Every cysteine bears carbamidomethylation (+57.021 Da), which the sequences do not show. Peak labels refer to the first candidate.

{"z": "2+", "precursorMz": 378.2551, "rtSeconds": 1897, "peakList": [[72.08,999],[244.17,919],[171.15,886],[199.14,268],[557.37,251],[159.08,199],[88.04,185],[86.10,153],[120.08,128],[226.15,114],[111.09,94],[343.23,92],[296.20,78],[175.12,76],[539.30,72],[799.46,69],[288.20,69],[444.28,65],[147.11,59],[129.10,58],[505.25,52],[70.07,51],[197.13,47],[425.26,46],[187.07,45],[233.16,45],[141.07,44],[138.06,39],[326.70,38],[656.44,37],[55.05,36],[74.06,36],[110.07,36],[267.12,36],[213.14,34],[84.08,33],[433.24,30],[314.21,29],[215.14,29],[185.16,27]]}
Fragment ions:
147.11,y1 +K
244.17,y2 +P
343.23,y3 +V
444.28,y4 +T
557.37,y5 +L
656.44,y6 +V
199.14,b2 +VV
129.10,y1-H2O
226.15,y2-H2O
171.15,a2
197.13,internal VP
215.14,internal LT
296.20,internal VLT-H2O
314.21,internal VLT
70.07,Imm-P
72.08,Imm-V
74.06,Imm-T
84.08,Imm-K-NH3
86.10,Imm-L/I
Best hit: VVLTVPK
Confidence: 0.99
Lower-ranked matches: none
Calculated monoisotopic mass: 754.4953 Da; Error: +0.5 ppm; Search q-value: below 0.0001; Order not shown by the fragments: none

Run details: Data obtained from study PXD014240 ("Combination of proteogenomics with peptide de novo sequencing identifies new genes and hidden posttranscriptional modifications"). Organism: Sordaria macrospora. Recorded for this sample: strain: R19027 (wild type); genotype: wild type; genome: PRJNA391581; material: mycelium; time: 7 days; medium: BMM liquid medium; method: trypsin digestion, pH 8. Protease used: trypsin.